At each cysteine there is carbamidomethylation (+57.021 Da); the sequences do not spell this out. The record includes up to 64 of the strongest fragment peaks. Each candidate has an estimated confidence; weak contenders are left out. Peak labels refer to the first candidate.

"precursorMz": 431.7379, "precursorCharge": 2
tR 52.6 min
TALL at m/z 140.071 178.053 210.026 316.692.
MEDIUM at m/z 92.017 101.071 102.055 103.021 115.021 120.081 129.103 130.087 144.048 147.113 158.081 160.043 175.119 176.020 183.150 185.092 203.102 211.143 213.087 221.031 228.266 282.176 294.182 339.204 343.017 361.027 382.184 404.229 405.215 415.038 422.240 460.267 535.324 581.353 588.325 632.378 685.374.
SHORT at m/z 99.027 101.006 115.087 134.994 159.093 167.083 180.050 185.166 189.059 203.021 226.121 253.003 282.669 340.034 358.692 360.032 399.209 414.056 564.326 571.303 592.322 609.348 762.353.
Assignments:
m/z 147.113: y1
m/z 294.182: y2
m/z 422.240: y3
m/z 535.324: y4
m/z 632.378: y5
m/z 316.692: y5^2
m/z 129.103: y1-H2O
m/z 130.087: y1-NH3
m/z 404.229: y3-H2O
m/z 405.215: y3-NH3
m/z 213.087: b2-H2O
m/z 102.055: a1
m/z 203.102: a2
m/z 339.204: internal PLQ
m/z 101.071: imm Q
m/z 120.081: imm F
Proposed peptide: ETPLQFK
Chance of being right: 0.98
Modified residues: none; Error: +1.9 ppm; Backbone bonds with an ion: 5 of 6; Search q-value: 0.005

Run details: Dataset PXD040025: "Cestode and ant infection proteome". The sample was prepared from Temnothorax nylanderi. Protein digestion was performed with trypsin. Acquisition: HCD on Q Exactive HF.